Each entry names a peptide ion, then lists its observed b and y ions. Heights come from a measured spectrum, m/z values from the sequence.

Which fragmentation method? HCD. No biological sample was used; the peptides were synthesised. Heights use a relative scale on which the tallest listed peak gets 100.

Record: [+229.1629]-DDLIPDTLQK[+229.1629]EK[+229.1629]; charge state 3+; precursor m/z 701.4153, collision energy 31
345.197	12	b1
376.276	14	y1
431.792	6	y3(2+)
460.224	40	b2
495.821	11	y4(2+)
505.318	9	y2
552.363	6	y5(2+)
573.308	25	b3
602.887	100	y6(2+)
660.400	2	y7(2+)
686.392	57	b4
708.927	71	y8(2+)
765.469	12	y9(2+)
799.464	8	b10(2+)
822.011	31	y10(2+)
862.576	6	y3
863.985	11	b11(2+)
879.524	11	y11(2+)
898.472	37	b6
990.635	5	y4
999.520	4	b7
1103.719	1	y5
1112.604	2	b8
1240.662	1	b9
1416.846	9	y8

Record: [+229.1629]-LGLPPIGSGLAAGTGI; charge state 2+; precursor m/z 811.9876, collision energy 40
132.102	2	y1
189.123	9	y2
290.171	3	y3
343.254	7	b1
400.276	28	b2
513.360	100	b3
610.413	9	b4
820.549	11	b6
877.571	4	b7
964.603	3	b8
1021.624	20	b9
1134.708	3	b10
1205.745	2	b11

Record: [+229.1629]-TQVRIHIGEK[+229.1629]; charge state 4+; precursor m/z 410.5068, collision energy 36
322.201	3	b6(3+)
331.218	3	b1
357.727	55	b4(2+)
376.276	35	y1
378.903	1	b8(3+)
414.269	16	b5(2+)
459.276	8	b2
482.798	100	b6(2+)
505.318	21	y2
539.340	1	b7(2+)
558.345	5	b3
562.340	80	y3
567.851	4	b8(2+)
632.372	1	b9(2+)
654.901	1	y9(2+)
675.424	4	y4
714.446	2	b4
827.530	5	b5

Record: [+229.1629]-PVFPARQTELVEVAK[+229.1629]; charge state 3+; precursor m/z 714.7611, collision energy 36
376.276	100	y1
426.291	29	b2
447.313	57	y2
449.279	19	b6(2+)
513.308	5	b7(2+)
546.381	48	y3
573.360	48	b3
628.353	38	b9(2+)
675.424	62	y4
684.896	24	b10(2+)
734.430	29	b11(2+)
741.450	95	b5
774.492	29	y5
785.462	48	y12(2+)
798.951	57	b12(2+)
848.485	29	b13(2+)
858.996	24	y13(2+)
884.004	19	b14(2+)
887.576	19	y6
908.530	14	y14(2+)
1016.619	10	y7
1117.667	10	y8
1245.725	14	y9
1255.700	10	b9
1368.784	5	b10
1596.895	5	b12

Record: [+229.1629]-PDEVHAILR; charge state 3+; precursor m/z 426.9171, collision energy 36
175.119	47	y1
288.203	7	y2
305.195	20	y5(2+)
401.287	18	y3
404.214	8	b5(2+)
439.732	2	b6(2+)
442.250	64	b2
472.324	75	y4
571.292	100	b3
609.383	27	y5
670.361	37	b4
708.452	4	y6
837.494	3	y7
952.521	4	y8

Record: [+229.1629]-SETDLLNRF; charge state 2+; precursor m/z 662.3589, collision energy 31
166.086	4	y1
317.202	17	b1
322.187	6	y2
436.230	8	y3
446.245	28	b2
547.292	10	b3
549.314	9	y4
579.819	67	b8(2+)
775.404	100	b5
777.425	13	y6
878.473	27	y7
888.488	55	b6
1002.531	21	b7
1007.516	14	y8

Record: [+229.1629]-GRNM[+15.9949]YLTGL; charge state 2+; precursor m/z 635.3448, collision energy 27
132.102	6	y1
189.123	21	y2
290.171	43	y3
352.689	10	b4(2+)
403.255	6	y4
434.221	13	b5(2+)
443.293	5	b2
490.763	57	b6(2+)
541.287	100	b7(2+)
557.336	5	b3
569.797	60	b8(2+)
867.434	4	b5
980.518	14	b6

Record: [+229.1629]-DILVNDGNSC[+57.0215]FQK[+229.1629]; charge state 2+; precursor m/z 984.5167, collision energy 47
345.197	100	b1
376.276	10	y1
458.281	32	b2
504.334	4	y2
571.365	18	b3
651.403	2	y3
670.434	3	b4
899.504	1	b6

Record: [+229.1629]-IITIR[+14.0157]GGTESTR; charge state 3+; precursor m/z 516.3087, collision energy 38
175.119	100	y1
276.167	10	y2
343.254	47	b1
363.199	50	y3
420.797	13	b5(2+)
439.228	2	y8(2+)
456.338	43	b2
477.819	6	b7(2+)
495.770	6	y9(2+)
528.342	19	b8(2+)
546.294	9	y10(2+)
557.386	89	b3
592.864	62	b9(2+)
602.836	32	y11(2+)
636.380	30	b10(2+)
650.310	19	y6
670.470	22	b4
686.904	28	b11(2+)
707.332	98	y7

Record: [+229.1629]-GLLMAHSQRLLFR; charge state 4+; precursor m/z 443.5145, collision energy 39
175.119	26	y1
287.192	32	b1
322.187	7	y2
352.732	1	y5(2+)
352.874	14	y8(3+)
376.553	2	y9(3+)
400.276	100	b2
408.568	1	b9(3+)
416.761	7	y6(2+)
435.271	8	y3
460.277	46	y7(2+)
513.360	72	b3
528.807	36	y8(2+)
534.297	1	b8(2+)
548.355	8	y4
564.325	39	y9(2+)
629.846	18	y10(2+)
644.400	20	b4
686.388	2	y11(2+)
715.437	6	b5